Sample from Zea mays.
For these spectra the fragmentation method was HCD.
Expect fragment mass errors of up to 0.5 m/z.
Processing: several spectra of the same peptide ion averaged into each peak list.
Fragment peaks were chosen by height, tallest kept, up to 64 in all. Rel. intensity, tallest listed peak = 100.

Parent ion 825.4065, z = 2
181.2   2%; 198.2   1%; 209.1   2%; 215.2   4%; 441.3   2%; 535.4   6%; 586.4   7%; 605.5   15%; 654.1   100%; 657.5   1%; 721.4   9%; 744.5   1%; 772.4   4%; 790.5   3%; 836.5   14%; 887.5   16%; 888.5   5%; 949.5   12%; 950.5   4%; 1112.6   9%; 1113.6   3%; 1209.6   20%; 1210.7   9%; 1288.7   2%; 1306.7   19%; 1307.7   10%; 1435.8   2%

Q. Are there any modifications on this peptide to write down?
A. The answer is no.

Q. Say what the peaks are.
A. 535.4 y4, 721.4 y6, 836.5 y7, 949.5 y8, 1112.6 y9, 1209.6 y10, 605.5 y10++, 1306.7 y11, 654.1 y11++, 1435.8 y12, 215.2 b2, 441.3 b4, 1288.7 y11-H2O, 950.5 y8 isotope, 1113.6 y9 isotope, 1210.7 y10 isotope, 1307.7 y11 isotope

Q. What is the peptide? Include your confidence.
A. LTEPPYLDSVDWSK (near certain, 99%)

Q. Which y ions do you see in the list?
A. y4, y6, y7, y8, y9, y10, y11 and y12.

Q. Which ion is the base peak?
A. m/z: 654.1 | Ion: y11++ | Description: the last 11 residues (PPYLDSVDWSK), charge 2+

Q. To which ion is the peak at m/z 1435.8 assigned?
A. You are looking at y12 at m/z 1435.8, which corresponds to the last 12 residues (EPPYLDSVDWSK), charge 1+.